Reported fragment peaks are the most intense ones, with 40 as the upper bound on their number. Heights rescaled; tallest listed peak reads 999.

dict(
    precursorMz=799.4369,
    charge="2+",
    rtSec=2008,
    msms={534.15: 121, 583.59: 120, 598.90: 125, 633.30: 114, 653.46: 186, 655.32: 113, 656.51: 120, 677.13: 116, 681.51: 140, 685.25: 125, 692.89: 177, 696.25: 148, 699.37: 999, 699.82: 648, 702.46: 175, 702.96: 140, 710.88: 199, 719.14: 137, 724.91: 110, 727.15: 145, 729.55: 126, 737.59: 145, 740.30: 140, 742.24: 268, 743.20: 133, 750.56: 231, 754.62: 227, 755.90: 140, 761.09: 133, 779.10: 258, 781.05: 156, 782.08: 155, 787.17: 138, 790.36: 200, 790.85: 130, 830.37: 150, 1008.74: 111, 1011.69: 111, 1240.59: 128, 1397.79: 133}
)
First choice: QDSLVINLNRSNPK (confidence 55%); else TVPEELVKPEELSK (confidence 5%)
Another sequence also explains some of the peaks.
Peak annotations, assuming the first: 656.51 b_6 | 790.36 precursor-H2O²⁺ | 1240.59 b_11

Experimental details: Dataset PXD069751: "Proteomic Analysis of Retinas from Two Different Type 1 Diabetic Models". The sample was taken from Mus musculus. Sample details: material: retina. Enzyme: trypsin. Instrument: Orbitrap Eclipse; fragmentation: CID. The fragment scans are low resolution (about ±0.5 m/z).